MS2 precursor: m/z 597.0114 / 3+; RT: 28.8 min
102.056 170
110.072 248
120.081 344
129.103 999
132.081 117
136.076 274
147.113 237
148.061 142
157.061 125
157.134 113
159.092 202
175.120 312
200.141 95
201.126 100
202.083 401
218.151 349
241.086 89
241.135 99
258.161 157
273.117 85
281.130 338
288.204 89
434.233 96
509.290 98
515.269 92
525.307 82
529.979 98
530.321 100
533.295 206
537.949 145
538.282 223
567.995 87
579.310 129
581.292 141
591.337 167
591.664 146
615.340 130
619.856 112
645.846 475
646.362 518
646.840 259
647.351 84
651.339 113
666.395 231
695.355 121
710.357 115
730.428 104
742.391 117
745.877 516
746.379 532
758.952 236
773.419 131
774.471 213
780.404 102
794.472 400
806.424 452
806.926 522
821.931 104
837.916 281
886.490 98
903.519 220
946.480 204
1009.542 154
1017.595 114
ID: SNAGKTTLLEKLVSEAK (confidence 99%)
Modifications: none | Precursor error: +7.3 ppm | Matched intensity: 33% | Bonds covered: 10 of 16 | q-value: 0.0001 | Protein: Molybdopterin-guanine dinucleotide biosynthesis protein MobB (DEACI_0232, A0A8S0X706) | Position in protein: 23-39 | Taxon: Acididesulfobacillus acetoxydans
Matched peaks:
129.103	y1-H2O
202.083	b2
794.472	y15(2+)
218.151	y2
147.113	y1
758.952	y14(2+)
666.395	y12(2+)
903.519	y8
774.471	y7
533.295	y5
102.056	E immonium
591.337	parent-NH3(3+)
773.419	b8
619.856	b12-H2O(2+)
201.126	y2-NH3
200.141	y2-H2O
567.995	y16(3+)
273.117	b3

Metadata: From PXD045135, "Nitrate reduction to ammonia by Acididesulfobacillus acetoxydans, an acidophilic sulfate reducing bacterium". Derived from Acididesulfobacillus acetoxydans. Sample conditions: strain: DSM 29876; material: cells; medium: anoxic basal medium with glycerol and yeast extract; time: mid-exponential phase; treatment: sulfate as electron acceptor (20 mM sulfate). The peptides result from digestion with trypsin. Spectra were acquired by HCD fragmentation; the instrument was Orbitrap Exploris 480.